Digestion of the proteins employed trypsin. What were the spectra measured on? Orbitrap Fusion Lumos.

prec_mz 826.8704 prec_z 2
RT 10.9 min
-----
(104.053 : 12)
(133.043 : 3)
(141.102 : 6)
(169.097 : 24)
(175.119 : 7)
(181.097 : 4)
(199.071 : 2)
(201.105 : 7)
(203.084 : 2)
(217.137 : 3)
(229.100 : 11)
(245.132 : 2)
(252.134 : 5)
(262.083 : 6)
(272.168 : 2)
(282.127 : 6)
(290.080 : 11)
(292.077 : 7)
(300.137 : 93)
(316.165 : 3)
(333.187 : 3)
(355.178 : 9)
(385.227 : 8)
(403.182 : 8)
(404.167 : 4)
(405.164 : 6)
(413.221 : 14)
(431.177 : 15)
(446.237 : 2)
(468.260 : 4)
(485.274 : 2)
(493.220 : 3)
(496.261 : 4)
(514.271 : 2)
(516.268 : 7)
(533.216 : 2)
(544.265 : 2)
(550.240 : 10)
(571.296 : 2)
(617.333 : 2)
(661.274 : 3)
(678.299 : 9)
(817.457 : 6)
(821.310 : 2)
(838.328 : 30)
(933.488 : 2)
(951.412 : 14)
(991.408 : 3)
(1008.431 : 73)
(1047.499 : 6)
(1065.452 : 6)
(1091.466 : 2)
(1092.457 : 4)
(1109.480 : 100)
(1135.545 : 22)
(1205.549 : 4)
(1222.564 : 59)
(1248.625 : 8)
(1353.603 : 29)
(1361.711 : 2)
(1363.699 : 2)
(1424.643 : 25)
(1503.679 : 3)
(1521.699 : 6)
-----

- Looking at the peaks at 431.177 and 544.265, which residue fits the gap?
  The match is leucine or isoleucine (L/I): gap 113.088, residue mass 113.084.

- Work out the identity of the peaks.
  104.05,immonium M
133.04,immonium C(cam)
141.10,int. PA-CO
169.10,int. PA
175.12,y1
201.11,a2
203.08,int. AM
217.14,int. ML-CO
229.10,b2
245.13,int. ML
282.13,b3-H2O
300.14,b3
316.17,y3-NH3
333.19,y3
403.18,a4
413.22,int. PAML
431.18,b4
493.22,y4
514.27,int. PAMLT
516.27,a5
533.22,y5-NH3
544.27,b5
550.24,y5
661.27,y6-NH3
678.30,y6
821.31,y7-NH3
838.33,y7
951.41,y8
991.41,y9-NH3
1008.43,y9
1091.47,y10-H2O
1092.46,y10-NH3
1109.48,y10
1205.55,y11-NH3
1222.56,y11
1353.60,y12
1424.64,y13
1503.68,y14-H2O
1521.70,y14

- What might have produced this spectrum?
  * MPAMLTGLC[Carbamidomethyl]QGC[Carbamidomethyl]GTR (prob. 0.99)

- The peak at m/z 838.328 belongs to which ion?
  Ion y7 is the peak at m/z 838.328: the last 7 residues (CQGCGTR), charge 1+.